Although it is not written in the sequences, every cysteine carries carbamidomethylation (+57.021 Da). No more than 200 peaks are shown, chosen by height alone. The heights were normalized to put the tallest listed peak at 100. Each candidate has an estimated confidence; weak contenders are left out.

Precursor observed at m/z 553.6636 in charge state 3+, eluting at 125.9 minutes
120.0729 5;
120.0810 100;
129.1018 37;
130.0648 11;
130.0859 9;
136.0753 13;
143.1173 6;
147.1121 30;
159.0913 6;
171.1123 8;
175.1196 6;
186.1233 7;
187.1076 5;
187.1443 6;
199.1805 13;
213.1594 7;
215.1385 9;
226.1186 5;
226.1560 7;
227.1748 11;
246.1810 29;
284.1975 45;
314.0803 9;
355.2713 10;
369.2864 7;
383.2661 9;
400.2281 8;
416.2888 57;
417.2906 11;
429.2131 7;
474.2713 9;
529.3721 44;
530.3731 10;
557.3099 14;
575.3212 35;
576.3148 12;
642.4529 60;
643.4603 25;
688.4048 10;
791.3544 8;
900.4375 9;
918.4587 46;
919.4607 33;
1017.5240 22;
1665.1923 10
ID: KPFTTIDDVLIGLVK (99%)
Modified residues: none
Formula: C78H131N17O22
Calculated monoisotopic mass: 1657.9655 Da
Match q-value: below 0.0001
Neutral mass: 1657.969 Da
Residues whose order the peaks leave open: K1-P2, F3-T4, G12-L13
Ion assignments:
120.08 → imm F
129.10 → y1-H2O
130.09 → y1-NH3
143.12 → int(IG-CO)
147.11 → y1
171.11 → int(IG)
187.14 → int(TI-CO)
199.18 → int(LI-CO)
213.16 → int(VL)
215.14 → int(TI)
226.16 → b2
227.17 → int(LI)
246.18 → y2
284.20 → int(LIG)
383.27 → int(VLIG)
416.29 → y4
417.29 → y4 isotope
474.27 → b4
529.37 → y5
530.37 → y5 isotope
557.31 → b5-H2O
575.32 → b5
642.45 → y6
643.46 → y6 isotope
688.40 → b6
900.44 → b8-H2O
918.46 → b8
919.46 → b8 isotope
1017.52 → b9

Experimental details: Organism(s): Glycine max. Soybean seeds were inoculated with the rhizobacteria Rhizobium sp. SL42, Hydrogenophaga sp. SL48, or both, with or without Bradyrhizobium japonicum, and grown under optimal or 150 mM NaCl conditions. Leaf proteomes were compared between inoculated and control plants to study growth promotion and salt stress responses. Sample conditions: material: leaf; setting: growth chamber, vermiculite; time: 28 days after planting. Proteins were proteolysed with trypsin. These spectra were measured on Q Exactive HF.